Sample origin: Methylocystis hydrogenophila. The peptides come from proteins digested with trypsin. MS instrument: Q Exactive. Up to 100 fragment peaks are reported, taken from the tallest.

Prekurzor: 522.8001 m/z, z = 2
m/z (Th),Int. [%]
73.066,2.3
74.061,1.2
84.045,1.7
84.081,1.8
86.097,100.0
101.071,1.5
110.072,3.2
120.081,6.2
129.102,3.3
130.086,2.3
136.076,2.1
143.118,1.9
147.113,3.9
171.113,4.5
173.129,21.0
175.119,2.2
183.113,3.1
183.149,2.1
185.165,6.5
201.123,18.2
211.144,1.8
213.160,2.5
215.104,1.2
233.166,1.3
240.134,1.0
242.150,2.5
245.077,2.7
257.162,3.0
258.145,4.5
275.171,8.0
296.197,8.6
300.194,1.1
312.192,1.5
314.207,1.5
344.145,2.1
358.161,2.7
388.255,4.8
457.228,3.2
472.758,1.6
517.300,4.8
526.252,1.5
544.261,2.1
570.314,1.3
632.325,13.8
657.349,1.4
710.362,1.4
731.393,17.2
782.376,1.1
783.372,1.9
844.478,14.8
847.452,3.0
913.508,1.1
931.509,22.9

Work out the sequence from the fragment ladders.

A precursor at m/z 522.8001 with charge 2+ means a neutral mass of 1043.586 Da.

Start at 19.018 (water plus a proton) and follow the y series from the C-terminus:
y1 147.113: +128.095 = K
y2 275.171: +128.058 = Q
y3 388.255: +113.084 = L/I
y4 517.300: +129.045 = E
y5 632.325: +115.025 = D
y6 731.393: +99.068 = V
y7 844.478: +113.085 = L/I
y8 931.509: +87.031 = S
What is left from the last y ion to MH+: 113.08 = L/I

b series read N-terminus first; origin at a proton (1.007):
b2 201.123: +200.116 = tentatively L/I + S, or T + V, order unknown
b3 314.207: +113.084 = L/I
b? 657.349: +343.142 = a gap, not read here
The gap from the last b ion to the whole peptide (MH+, less water) is 369.23, which corresponds to a gap, not read here

The matching sequence is ISLVDEIQK, which has a calculated mass of 1043.586 Da. These steps cannot tell L from I.

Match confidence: firm, 99%
Annotation:
| m/z | ion |
|---|---|
| 147.113 | y1 +K |
| 275.171 | y2 +Q |
| 388.255 | y3 +I |
| 517.300 | y4 +E |
| 632.325 | y5 +D |
| 731.393 | y6 +V |
| 844.478 | y7 +L |
| 931.509 | y8 +S |
| 201.123 | b2 +IS |
| 314.207 | b3 +L |
| 657.349 | b6 +VDE |
| 129.102 | y1-H2O |
| 130.086 | y1-NH3 |
| 257.162 | y2-H2O |
| 258.145 | y2-NH3 |
| 183.113 | b2-H2O |
| 296.197 | b3-H2O |
| 173.129 | a2 |
| 185.165 | int. LV-CO |
| 213.160 | int. LV |
| 215.104 | int. VD |
| 242.150 | int. IQ |
| 245.077 | int. DE |
| 300.194 | int. SLV |
| 344.145 | int. VDE |
| 358.161 | int. DEI |
| 457.228 | int. LVDE |
| 84.045 | imm(E-H2O) |
| 84.081 | imm(K-NH3) |
| 86.097 | imm(L/I) |
| 101.071 | imm(Q) |